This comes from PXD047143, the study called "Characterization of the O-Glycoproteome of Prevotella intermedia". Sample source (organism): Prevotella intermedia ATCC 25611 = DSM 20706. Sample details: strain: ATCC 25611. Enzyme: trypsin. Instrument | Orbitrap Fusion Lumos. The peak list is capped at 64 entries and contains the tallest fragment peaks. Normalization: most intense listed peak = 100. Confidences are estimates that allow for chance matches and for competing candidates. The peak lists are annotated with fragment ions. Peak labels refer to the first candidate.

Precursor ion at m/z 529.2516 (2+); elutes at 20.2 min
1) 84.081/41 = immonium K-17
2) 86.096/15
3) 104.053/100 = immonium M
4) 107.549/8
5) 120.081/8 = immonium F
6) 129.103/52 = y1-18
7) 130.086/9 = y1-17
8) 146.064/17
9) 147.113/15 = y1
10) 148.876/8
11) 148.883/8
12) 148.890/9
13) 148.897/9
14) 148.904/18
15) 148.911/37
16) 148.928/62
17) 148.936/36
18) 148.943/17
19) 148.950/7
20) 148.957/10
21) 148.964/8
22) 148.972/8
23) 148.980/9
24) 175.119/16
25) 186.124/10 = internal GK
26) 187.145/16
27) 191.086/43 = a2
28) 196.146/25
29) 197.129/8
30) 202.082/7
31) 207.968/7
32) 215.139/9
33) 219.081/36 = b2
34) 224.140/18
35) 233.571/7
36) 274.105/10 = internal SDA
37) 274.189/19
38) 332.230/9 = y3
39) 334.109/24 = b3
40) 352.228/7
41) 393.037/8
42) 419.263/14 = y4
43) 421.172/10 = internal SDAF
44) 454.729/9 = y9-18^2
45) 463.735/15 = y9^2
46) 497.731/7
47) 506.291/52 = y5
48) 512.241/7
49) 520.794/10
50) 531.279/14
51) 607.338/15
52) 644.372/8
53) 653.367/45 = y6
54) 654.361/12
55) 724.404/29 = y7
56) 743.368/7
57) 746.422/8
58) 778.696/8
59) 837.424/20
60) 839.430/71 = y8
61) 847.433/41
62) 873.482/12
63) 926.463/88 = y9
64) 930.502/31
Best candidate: MSDAFSSGKK (prob. 99%)
Modified residues: none
Formula: C44H72N12O16S
Monoisotopic mass: 1056.4910 Da
Precursor error: -2.2 ppm
Explained intensity: 52%
Cleavages seen: 8 of 9
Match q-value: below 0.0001
Precursor neutral mass: 1056.489 Da
Residues the ladder does not order: G8-K9